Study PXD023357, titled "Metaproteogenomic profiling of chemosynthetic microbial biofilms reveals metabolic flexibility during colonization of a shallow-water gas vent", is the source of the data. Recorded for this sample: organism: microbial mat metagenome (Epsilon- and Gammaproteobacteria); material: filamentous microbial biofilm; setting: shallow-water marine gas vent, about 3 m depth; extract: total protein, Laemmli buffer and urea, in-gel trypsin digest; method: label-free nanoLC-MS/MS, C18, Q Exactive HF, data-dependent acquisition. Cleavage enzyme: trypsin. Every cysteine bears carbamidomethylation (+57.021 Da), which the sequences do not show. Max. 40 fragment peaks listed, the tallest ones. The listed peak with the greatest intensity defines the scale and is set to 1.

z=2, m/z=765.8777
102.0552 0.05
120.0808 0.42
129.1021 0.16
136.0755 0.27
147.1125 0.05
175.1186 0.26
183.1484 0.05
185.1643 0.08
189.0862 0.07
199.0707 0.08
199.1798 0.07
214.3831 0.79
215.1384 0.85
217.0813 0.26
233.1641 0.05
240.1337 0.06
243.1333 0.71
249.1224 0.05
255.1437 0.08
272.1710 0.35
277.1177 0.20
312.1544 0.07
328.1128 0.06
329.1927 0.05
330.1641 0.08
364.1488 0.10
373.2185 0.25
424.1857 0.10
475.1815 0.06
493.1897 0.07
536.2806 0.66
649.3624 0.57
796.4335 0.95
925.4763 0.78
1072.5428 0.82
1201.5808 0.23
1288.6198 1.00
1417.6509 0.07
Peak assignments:
- 175.1186: y1 +R
- 272.1710: y2 +P
- 373.2185: y3 +T
- 536.2806: y4 +Y
- 649.3624: y5 +I
- 796.4335: y6 +F
- 925.4763: y7 +E
- 1072.5428: y8 +F
- 1201.5808: y9 +E
- 1288.6198: y10 +S
- 1417.6509: y11 +E
- 243.1333: b2 +LE
- 330.1641: b3 +S
- 255.1437: y2-NH3
- 312.1544: b3-H2O
- 215.1384: a2
- 189.0862: ES-CO internal
- 199.0707: ES-H2O internal
- 217.0813: ES internal
- 249.1224: EF-CO internal
- 277.1177: EF internal
- 364.1488: SEF internal
- 424.1857: FEF internal
- 493.1897: ESEF internal
- 102.0552: immonium E
- 120.0808: immonium F
- 136.0755: immonium Y
Plausible peptides:
* LESEFEFIYTPR | 99%
Modified residues: none; Theoretical neutral mass: 1529.7402 Da; Matched intensity: 86%